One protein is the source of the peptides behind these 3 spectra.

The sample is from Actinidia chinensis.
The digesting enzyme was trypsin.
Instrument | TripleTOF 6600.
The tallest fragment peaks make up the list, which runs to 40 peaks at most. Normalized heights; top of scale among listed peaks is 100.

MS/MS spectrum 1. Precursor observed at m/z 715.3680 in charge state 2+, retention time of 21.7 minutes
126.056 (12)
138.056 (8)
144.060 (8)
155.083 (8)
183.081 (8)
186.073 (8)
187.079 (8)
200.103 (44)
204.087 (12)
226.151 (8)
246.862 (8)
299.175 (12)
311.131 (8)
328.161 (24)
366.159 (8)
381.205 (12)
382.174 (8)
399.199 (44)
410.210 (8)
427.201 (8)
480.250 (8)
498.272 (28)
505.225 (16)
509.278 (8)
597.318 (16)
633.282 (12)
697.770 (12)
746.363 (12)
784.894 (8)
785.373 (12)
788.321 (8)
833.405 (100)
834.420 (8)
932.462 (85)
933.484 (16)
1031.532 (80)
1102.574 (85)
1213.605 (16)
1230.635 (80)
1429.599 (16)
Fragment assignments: b(2) at 200.10 | b(3)-17 at 311.13 | b(3) at 328.16 | b(4)-17 at 382.17 | b(4) at 399.20 | b(5)-18 at 480.25 | b(5) at 498.27 | y(5) at 505.23 | y(6) at 633.28 | y(7) at 746.36 | y(8) at 833.41 | y(9) at 932.46 | y(10) at 1031.53 | y(11) at 1102.57 | y(12)-17 at 1213.61 | y(12) at 1230.64
Match: AQQAVVSLQGGEDK, probability 99%

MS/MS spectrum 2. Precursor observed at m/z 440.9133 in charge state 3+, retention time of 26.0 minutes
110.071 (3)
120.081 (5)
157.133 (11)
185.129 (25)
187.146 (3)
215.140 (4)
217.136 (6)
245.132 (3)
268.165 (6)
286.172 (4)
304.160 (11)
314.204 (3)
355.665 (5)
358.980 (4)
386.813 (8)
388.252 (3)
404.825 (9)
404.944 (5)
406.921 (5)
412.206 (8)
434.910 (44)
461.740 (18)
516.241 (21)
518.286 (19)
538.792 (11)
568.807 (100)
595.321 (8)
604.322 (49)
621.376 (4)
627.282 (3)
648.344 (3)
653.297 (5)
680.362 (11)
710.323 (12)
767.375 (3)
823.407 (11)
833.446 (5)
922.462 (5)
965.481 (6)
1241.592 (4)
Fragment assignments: H immonium at 110.07 | a(2) at 157.13 | b(2) at 185.13 | int TL-28 at 187.15 | int TL at 215.14 | b(3)-18 at 268.17 | b(3) at 286.17 | y(2) at 304.16 | y(6)^2 at 355.67 | y(7)^2 at 412.21 | parent-18^3 at 434.91 | y(8)^2 at 461.74 | y(4) at 516.24 | y(9)^2 at 518.29 | y(10)^2 at 568.81 | y(11)-18^2 at 595.32 | y(11)^2 at 604.32 | y(5) at 653.30 | y(6) at 710.32 | y(7) at 823.41 | y(8) at 922.46
Match: IATLVLGHPDER, probability 99%

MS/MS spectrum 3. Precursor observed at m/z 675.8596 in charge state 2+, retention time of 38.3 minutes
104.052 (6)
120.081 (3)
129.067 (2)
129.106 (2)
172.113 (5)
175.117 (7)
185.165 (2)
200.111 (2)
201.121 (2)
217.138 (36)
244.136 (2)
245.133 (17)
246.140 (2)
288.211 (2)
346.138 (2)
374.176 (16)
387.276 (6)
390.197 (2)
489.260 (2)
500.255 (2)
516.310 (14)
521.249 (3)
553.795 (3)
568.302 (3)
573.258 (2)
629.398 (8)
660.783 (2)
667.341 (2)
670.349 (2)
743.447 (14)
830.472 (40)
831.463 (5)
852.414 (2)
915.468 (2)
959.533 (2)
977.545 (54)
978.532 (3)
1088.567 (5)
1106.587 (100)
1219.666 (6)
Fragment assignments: M immonium at 104.05 | F immonium at 120.08 | y(1) at 175.12 | a(2) at 217.14 | b(2) at 245.13 | b(3) at 374.18 | y(3) at 387.28 | y(4) at 516.31 | b(4) at 521.25 | y(9)^2 at 553.80 | y(5) at 629.40 | parent-17^2 at 667.34 | y(6) at 743.45 | y(7) at 830.47 | y(8)-18 at 959.53 | y(8) at 977.55 | y(9)-18 at 1088.57 | y(9) at 1106.59 | y(10) at 1219.67
Match: MLEFSNIEVLR, probability 99%

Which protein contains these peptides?
arginine--tRNA ligase (CEY00_Acc13051, A0A2R6QUZ5).

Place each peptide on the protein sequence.
MLEFSNIEVLR (157-167), AQQAVVSLQGGEDK (224-237), IATLVLGHPDER (495-506).

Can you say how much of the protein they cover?
Out of 586 residues, 37; that is 6%.